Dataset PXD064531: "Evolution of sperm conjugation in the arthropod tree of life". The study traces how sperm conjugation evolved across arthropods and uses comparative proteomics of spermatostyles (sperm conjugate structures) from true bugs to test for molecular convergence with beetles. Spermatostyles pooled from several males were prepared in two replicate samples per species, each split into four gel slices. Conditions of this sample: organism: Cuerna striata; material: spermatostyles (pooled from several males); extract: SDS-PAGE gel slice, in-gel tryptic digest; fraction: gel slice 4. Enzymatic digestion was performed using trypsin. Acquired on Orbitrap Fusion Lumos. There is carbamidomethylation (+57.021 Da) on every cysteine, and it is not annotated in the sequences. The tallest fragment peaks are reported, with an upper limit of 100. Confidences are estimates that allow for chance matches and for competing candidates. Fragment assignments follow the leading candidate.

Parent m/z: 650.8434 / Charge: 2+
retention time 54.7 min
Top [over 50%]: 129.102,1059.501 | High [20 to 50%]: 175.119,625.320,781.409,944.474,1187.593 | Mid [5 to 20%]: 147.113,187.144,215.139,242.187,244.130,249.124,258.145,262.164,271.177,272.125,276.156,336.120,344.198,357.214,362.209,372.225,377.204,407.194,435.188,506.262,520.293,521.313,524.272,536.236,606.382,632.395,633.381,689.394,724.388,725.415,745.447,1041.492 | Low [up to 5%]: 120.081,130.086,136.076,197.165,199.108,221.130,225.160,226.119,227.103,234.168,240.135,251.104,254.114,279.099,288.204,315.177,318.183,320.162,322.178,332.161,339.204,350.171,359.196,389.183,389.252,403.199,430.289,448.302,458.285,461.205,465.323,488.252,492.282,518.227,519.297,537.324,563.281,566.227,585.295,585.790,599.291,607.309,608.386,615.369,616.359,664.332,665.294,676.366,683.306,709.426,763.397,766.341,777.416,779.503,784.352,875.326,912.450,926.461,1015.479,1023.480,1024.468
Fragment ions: 120.081 = imm. F; 129.102 = y1-18; 130.086 = y1-17; 136.076 = imm. Y; 147.113 = y1; 221.130 = int TF-28; 225.160 = b2-17; 242.187 = b2; 244.130 = int KD; 249.124 = int TF; 251.104 = int DY-28; 258.145 = y2-18; 276.156 = y2; 279.099 = int DY; 320.162 = int YGV; 332.161 = int TFT-18; 336.120 = int DYG; 339.204 = b3-18; 350.171 = int TFT; 357.214 = b3; 359.196 = y3-18; 377.204 = y3; 407.194 = int KDY; 435.188 = int DYGV; 506.262 = y4-18; 524.272 = y4; 585.295 = y10-18^2; 585.790 = y10-17^2; 607.309 = y5-18; 625.320 = y5; 676.366 = b6; 724.388 = y6; 763.397 = y7-18; 777.416 = b7; 781.409 = y7; 926.461 = y8-18; 944.474 = y8; 1041.492 = y9-18; 1059.501 = y9; 1187.593 = y10
Proposed sequence: LKDYGVTFTEK (very high, 99%)
PTMs: none | Elemental formula: C60H93N13O19 | Precursor error: +0.9 ppm | Backbone bonds with an ion: 10 of 10 | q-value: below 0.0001